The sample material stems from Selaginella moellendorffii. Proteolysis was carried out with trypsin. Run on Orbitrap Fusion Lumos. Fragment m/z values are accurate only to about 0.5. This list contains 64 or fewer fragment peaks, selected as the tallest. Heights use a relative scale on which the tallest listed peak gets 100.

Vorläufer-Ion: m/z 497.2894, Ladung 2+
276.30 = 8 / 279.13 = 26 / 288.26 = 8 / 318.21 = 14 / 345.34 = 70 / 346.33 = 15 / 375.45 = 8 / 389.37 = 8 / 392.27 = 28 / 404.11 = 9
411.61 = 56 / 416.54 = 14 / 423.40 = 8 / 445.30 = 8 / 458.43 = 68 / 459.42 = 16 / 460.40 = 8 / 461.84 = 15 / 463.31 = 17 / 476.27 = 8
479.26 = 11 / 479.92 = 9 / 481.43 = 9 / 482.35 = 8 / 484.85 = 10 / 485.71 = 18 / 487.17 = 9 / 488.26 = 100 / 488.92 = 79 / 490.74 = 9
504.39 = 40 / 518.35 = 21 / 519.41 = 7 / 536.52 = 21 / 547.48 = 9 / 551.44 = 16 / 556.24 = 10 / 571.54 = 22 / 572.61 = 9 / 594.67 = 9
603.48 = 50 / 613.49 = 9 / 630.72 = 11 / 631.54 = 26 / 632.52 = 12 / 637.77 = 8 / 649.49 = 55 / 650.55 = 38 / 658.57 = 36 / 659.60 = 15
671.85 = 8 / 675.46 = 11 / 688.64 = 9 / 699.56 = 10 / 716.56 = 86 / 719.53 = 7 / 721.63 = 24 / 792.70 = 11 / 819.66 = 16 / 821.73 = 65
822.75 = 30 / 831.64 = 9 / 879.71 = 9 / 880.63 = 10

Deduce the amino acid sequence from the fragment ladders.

The precursor at m/z 497.2894 with charge 2+ has a neutral mass of 992.564 Da.

The y-ion series, read from the C-terminus, with a start of 19.018 (water plus a proton):
y2 288.26: +269.24 = a gap consistent with L/I + R
y3 345.34: +57.08 = G
y4 458.43: +113.09 = L/I
y5 571.54: +113.11 = L/I
y6 658.57: +87.03 = S
y7 821.73: +163.16 = Y
How far from the last y ion to MH+? 171.84 = a gap consistent with A + T, or D + G

The b ions, taken from the N-terminus, build up from a proton (1.007):
b ion 423.40: +422.39 = a gap of unknown composition
b ion 649.49: +226.09 = a gap consistent with E + P, or L/I + L/I
b ion 819.66: +170.17 = a gap consistent with A + V, or G + L/I
Between the last b ion and the whole peptide (MH+ - H2O): 155.90 = R

Given the precursor mass, the b ion at 819.66 and the y ion at 288.26 break bonds that are 113.34 apart: L/I

That gives <gap 171.84>YSLLGLR; these steps do not settle the rest. Read L as L or I.

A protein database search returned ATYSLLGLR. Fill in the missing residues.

Gap 171.84 -> AT (172.085)
Total: 992.565 Da calculated, 992.564 Da from the precursor.

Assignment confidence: secure, 99%
Explained peaks: 288.26: y2+ | 318.21: b3-H2O+ | 345.34: y3+ | 411.61: y7++ | 423.40: b4+ | 458.43: y4+ | 459.42: y4+ isotope | 488.26: prec-H2O++ | 518.35: b5-H2O+ | 571.54: y5+ | 572.61: y5+ isotope | 631.54: b6-H2O+ | 632.52: b6-H2O+ isotope | 649.49: b6+ | 658.57: y6+ | 659.60: y6+ isotope | 819.66: b8+ | 821.73: y7+ | 822.75: y7+ isotope